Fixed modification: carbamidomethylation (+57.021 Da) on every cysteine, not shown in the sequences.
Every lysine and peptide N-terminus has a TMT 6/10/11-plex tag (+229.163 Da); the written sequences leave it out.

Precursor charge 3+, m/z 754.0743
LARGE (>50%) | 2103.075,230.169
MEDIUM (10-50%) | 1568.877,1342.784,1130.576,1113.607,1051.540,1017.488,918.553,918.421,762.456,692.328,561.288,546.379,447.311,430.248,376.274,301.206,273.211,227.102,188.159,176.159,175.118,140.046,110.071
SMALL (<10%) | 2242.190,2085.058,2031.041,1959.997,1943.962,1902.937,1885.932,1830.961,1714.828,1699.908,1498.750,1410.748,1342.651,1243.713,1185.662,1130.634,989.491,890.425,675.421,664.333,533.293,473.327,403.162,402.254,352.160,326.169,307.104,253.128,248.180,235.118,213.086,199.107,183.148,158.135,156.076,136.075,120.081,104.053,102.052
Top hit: AEMMPEVLPDRSEVAK [99%]
Formula: C92[13C]8H168N22[15N]2O30S2; Calculated monoisotopic mass: 2259.2009 Da; Precursor error: +0.1 ppm; Explained intensity: 66%; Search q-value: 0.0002; Protein: Thypedin (NEMVEDRAFT_v1g238389, A7RHW3); Observed mass: 2259.201 Da; Stretches of unproven order: P5-E6, P9-D10
Explained peaks: 104.053 is imm(M) | 199.107 is internal PE-CO | 213.086 is internal PD | 227.102 is internal PE | 230.169 is intact tag | 273.211 is a1 | 301.206 is b1 | 326.169 is internal PEV | 376.274 is y1 | 402.254 is a2 | 430.248 is b2 | 447.311 is y2 | 533.293 is a3 | 546.379 is y3 | 561.288 is b3 | 664.333 is a4 | 675.421 is y4 | 692.328 is b4 | 762.456 is y5 | 890.425 is a6 | 918.421 is b6 | 918.553 is y6 | 989.491 is a7 | 1017.488 is b7 | 1113.607 is y8-NH3 | 1130.576 is b8 | 1130.634 is y8 | 1243.713 is y9 | 1342.651 is b10 | 1342.784 is y10 | 1498.750 is b11 | 1568.877 is y12 | 1699.908 is y13 | 1714.828 is b13 | 1830.961 is y14 | 1959.997 is y15

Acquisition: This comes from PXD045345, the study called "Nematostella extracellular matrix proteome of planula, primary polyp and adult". Sample origin: Nematostella vectensis. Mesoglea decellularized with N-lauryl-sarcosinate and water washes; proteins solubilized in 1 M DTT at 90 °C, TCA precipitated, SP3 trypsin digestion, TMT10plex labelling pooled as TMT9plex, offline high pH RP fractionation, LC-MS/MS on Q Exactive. The sample: material: decellularized mesoglea (extracellular matrix). Digested with trypsin. The data come from Q Exactive.